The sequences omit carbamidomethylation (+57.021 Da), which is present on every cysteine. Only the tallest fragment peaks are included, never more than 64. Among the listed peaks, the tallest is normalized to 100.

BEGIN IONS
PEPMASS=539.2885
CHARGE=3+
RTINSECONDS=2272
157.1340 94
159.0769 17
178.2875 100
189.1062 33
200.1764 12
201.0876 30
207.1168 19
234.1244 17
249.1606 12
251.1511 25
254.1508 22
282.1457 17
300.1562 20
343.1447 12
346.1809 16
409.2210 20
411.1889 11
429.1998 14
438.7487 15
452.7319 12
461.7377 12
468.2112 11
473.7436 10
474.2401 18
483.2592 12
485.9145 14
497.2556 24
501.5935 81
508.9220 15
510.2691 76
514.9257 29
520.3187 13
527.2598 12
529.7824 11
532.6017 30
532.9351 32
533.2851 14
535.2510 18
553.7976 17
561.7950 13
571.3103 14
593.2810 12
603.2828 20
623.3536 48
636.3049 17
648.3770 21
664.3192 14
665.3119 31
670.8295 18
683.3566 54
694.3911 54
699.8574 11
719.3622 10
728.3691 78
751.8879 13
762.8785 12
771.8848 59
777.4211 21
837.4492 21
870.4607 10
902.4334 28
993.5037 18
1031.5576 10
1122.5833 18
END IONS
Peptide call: IHDKPSTE(+14.02)AITSFR, 0.90
Mods: methylation on E8 | Elemental formula: C71H114N20O23 | Monoisotopic mass: 1614.8366 Da | Mass error: +4.4 ppm | Explained intensity: 33% | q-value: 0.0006 | Source protein: Ribonuclease R (rnr, P21499) | Residues: 485-498 | Neutral mass: 1614.844 Da | Stretches of unproven order: D3-K4, P5-T7, S12-R14
Marked peaks:
y13(3+): 501.59
y4: 510.27
y6: 694.39
y12(2+): 683.36
y5: 623.35
b2: 251.15
b9(2+): 497.26
y7: 837.45
y3: 409.22
y10: 1122.58
b9: 993.50
b10(2+): 553.80
int. PSTE(+14.02): 429.20
p-H2O(3+): 533.29
y10(2+): 561.80
y13(2+): 751.89
b8(2+): 461.74
b8-H2O(2+): 452.73

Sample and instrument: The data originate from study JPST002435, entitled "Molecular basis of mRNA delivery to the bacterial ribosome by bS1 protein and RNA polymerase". Sample source (organism): Escherichia coli. Recorded for this sample: fraction: peptide SEC fraction 11. The proteins had been digested by trypsin. Acquired on Orbitrap Fusion Lumos with HCD.